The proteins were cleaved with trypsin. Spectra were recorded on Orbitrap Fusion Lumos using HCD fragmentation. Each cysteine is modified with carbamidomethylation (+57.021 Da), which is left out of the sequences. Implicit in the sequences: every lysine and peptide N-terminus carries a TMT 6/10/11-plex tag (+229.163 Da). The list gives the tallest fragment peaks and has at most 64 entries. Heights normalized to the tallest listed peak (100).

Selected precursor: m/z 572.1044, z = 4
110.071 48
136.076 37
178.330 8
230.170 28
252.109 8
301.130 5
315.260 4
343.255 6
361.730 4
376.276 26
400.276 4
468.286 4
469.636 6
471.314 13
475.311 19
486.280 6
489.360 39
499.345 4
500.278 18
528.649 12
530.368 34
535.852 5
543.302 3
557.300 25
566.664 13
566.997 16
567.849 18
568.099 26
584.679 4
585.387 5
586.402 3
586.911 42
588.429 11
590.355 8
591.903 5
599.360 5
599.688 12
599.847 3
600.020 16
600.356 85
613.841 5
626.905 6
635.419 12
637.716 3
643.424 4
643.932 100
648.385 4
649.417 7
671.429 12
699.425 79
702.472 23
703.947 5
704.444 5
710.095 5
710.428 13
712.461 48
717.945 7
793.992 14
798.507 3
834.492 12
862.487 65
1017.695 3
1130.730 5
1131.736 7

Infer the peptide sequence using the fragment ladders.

The neutral mass is 2284.388 Da for the 4+ precursor at m/z 572.1044.

y series | from C-terminus | start H2O + H+ (19.018):
y1 376.276: +357.258 = K(+229.16)
y2 489.360: +113.084 = L/I
y3 588.429: +99.069 = V
y4 702.472: +114.043 = N
The whole peptide (MH+) lies 1582.92 above the last y ion, matching an unresolved gap

Starting from a proton (1.007), the b series reads from the N-terminus:
b1 343.255: +342.248 = L/I with the terminal +229.16
b2 400.276: +57.021 = G
b3 471.314: +71.038 = A
b4 600.356: +129.042 = E
b5 699.425: +99.069 = V
b6 862.487: +163.062 = Y

Between the cleavages of b 862.487 and y 702.472, by the precursor mass: 721.44 = an unresolved gap

From these steps alone: LGAEVY[gap 721.44]NVLK. Any L could be I.

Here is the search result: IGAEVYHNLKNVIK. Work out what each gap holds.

The gap of 721.44 is HNLK(tmt), calculated 721.444.
The peptide's calculated mass is 2284.388 Da.

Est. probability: 99%
Explained peaks:
| m/z | ion |
|---|---|
| 110.071 | Imm-H |
| 136.076 | Imm-Y |
| 230.170 | cleaved tag |
| 252.109 | internal-HN |
| 301.130 | internal-YH |
| 315.260 | a1 |
| 343.255 | b1 |
| 376.276 | y1 |
| 400.276 | b2 |
| 471.314 | b3 |
| 475.311 | y8(3+) |
| 489.360 | y2 |
| 500.278 | b7(2+) |
| 528.649 | b10(3+) |
| 530.368 | y5(2+) |
| 557.300 | b8(2+) |
| 566.664 | b11(3+) |
| 566.997 | b11(3+) iso1 |
| 567.849 | precursor-NH3(4+) |
| 568.099 | precursor-NH3(4+) iso1 |
| 586.911 | y6(2+) |
| 588.429 | y3 |
| 599.688 | b12(3+) |
| 600.020 | b12(3+) iso1 |
| 600.356 | b4 |
| 613.841 | b9(2+) |
| 635.419 | y7-NH3(2+) |
| 643.932 | y7(2+) |
| 648.385 | y13(3+) |
| 671.429 | a5 |
| 699.425 | b5 |
| 702.472 | y4 |
| 703.947 | y8-NH3(2+) |
| 704.444 | y8-NH3(2+) iso1 |
| 712.461 | y8(2+) |
| 793.992 | y9(2+) |
| 834.492 | a6 |
| 862.487 | b6 |